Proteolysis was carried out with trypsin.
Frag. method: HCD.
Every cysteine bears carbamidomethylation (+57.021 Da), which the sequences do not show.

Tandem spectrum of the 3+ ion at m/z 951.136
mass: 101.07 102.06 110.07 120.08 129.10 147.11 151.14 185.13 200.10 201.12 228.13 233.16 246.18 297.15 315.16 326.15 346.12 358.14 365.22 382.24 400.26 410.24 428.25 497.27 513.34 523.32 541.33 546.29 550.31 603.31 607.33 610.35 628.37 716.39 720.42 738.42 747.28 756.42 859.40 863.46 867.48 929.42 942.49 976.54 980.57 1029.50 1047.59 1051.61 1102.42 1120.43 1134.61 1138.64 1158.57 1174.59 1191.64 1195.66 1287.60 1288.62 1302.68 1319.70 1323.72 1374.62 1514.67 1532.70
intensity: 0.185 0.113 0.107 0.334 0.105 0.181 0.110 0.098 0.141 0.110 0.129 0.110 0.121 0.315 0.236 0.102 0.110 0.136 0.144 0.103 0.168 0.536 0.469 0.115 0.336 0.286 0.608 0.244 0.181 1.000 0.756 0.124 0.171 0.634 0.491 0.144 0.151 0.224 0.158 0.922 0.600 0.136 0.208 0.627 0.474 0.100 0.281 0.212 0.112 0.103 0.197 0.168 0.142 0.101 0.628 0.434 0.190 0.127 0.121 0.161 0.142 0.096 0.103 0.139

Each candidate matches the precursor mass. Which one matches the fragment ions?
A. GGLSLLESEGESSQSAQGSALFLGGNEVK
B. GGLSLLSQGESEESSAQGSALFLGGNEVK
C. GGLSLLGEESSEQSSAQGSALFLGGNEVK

B

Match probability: 99%
Matched peaks: {"101.07": "Imm-Q", "102.06": "Imm-E", "120.08": "Imm-F", "129.10": "y1-H2O+", "147.11": "y1+", "185.13": "int AL", "200.10": "int AQ", "201.12": "int LS", "228.13": "b3+", "246.18": "y2+", "297.15": "b4-H2O+", "315.16": "b4+", "346.12": "int ESE", "358.14": "int GGNE", "400.26": "a5+", "410.24": "b5-H2O+", "428.25": "b5+", "513.34": "a6+", "523.32": "b6-H2O+", "541.33": "b6+", "546.29": "y5+", "603.31": "y6+", "610.35": "b7-H2O+", "628.37": "b7+", "716.39": "y7+", "738.42": "b8-H2O+", "756.42": "b8+", "863.46": "y8+", "942.49": "b10+", "976.54": "y9+", "1047.59": "y10+", "1134.61": "y11+", "1158.57": "b12+", "1191.64": "y12+", "1287.60": "b13+", "1319.70": "y13+", "1374.62": "b14+", "1532.70": "b16+"}